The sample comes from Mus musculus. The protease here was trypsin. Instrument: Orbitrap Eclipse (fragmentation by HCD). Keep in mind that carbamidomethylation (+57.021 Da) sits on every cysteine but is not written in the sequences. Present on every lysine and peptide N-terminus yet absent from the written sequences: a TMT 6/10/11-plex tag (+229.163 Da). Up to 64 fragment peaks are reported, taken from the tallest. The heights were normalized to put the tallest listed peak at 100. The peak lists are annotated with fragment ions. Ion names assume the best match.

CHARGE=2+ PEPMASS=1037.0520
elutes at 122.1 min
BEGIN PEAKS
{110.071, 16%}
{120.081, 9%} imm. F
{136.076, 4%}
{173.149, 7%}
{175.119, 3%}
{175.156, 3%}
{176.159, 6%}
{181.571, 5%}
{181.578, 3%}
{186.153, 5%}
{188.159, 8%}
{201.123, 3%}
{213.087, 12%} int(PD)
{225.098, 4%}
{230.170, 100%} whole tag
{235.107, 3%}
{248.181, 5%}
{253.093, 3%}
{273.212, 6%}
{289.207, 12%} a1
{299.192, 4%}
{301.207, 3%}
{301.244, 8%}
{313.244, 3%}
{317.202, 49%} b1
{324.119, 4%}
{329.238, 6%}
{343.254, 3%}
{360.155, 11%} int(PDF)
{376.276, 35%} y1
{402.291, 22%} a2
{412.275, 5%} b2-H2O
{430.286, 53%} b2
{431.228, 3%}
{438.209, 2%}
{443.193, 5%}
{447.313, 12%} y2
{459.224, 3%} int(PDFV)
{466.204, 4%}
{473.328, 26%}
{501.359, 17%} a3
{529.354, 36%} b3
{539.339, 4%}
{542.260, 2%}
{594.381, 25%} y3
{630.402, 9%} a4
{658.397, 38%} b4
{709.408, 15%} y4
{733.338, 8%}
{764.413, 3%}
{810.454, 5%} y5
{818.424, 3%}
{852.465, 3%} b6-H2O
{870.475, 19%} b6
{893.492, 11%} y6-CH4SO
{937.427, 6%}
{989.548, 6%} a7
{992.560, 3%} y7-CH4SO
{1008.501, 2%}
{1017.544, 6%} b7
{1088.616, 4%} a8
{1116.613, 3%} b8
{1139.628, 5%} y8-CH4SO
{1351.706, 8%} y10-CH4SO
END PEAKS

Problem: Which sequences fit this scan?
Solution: {"SLVEPDFVM[+15.9949]TDFAK": "99%"}

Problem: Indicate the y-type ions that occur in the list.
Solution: y1, y2, y3, y4 and y5.

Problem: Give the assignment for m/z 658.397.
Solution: m/z 658.397 is b4: the first 4 residues (SLVE), charge 1+.

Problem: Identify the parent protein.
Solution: Ubiquitin-like modifier-activating enzyme 1 (Uba1, Q02053), residues 309 to 322.